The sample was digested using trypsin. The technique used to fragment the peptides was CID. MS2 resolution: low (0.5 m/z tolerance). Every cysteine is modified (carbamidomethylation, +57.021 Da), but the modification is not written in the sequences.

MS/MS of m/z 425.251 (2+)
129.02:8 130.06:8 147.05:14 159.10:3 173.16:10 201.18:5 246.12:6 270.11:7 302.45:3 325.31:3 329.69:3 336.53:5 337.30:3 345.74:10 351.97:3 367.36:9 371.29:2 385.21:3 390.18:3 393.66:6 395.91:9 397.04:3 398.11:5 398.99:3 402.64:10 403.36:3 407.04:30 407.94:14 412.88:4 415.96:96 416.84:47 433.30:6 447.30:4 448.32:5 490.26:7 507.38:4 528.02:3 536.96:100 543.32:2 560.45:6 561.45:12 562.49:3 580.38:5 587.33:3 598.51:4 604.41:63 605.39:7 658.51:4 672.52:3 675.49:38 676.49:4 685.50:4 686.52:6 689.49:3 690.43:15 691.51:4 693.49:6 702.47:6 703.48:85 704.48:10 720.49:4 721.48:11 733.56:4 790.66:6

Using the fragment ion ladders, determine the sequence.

Precursor record: m/z 425.251 | charge 2+ | neutral mass 848.487 Da.

b series read N-terminus first; origin at a proton (1.007):
b2 270.11: +269.10 = a mass that would fit L/I + R
b3 433.30: +163.19 = Y
b4 490.26: +56.96 = G
b5 604.41: +114.15 = N
b6 703.48: +99.07 = V
From the final b ion to the full peptide (MH+, water subtracted): 128.00 = K/Q

That gives <gap 269.10>YGNV(K/Q); these steps do not settle the rest.

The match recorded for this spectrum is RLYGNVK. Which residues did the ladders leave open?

RL weighs 269.185, for the gap of 269.10.
The whole peptide comes to 848.487 Da, against 848.487 measured.

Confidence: firm, 99%
Annotation:
- y1+, 147.05
- y2+, 246.12
- b2+, 270.11
- b3+, 433.30
- b4+, 490.26
- b5+, 604.41
- b6+, 703.48
- y1-NH3+, 130.06
- b5-NH3+, 587.33
- precursor-H2O++, 415.96
- b5+ M+1, 605.39
- b6+ M+1, 704.48